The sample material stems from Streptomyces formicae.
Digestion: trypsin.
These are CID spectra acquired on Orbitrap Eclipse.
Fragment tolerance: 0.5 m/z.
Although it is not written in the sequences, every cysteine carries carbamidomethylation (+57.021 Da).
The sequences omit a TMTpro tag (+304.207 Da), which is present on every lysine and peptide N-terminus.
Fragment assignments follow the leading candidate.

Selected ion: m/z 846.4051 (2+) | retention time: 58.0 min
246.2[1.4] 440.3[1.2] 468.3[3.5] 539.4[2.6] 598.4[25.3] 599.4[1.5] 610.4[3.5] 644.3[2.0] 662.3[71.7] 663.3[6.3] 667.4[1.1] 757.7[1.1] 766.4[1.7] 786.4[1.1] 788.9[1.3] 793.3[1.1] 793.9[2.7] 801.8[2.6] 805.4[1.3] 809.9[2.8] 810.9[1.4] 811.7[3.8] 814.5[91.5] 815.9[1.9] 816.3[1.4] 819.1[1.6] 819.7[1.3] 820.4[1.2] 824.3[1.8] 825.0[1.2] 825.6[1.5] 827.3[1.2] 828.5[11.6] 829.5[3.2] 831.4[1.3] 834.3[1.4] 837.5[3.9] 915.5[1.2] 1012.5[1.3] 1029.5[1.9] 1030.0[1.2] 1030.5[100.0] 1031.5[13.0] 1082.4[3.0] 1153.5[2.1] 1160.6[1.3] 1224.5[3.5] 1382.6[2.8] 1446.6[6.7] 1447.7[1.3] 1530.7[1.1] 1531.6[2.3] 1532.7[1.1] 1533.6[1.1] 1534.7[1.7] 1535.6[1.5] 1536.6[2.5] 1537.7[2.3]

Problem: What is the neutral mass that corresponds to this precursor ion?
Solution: 1690.796 Da. Working: subtract the proton mass 1.00728 from the m/z, then multiply by 2.

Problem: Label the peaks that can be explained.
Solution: 246.2 = y2 +AR, 662.3 = y6, 1082.4 = y10, 1153.5 = y11 +A, 1224.5 = y12 +A, 468.3 = b1 +Y, 539.4 = b2 +A, 610.4 = b3 +A, 814.5 = b5 +GF, 915.5 = b6 +T, 1030.5 = b7 +D, 1446.6 = b11, 644.3 = y6-H2O, 837.5 = precursor-H2O++, 663.3 = y6 13C, 1031.5 = b7 13C, 1447.7 = b11 13C

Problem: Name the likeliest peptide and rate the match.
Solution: YAAGFTDPGM[+15.9949]DAR (almost certain)

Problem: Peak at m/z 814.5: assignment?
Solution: It is b5 at m/z 814.5: the first 5 residues (YAAGF), charge 1+.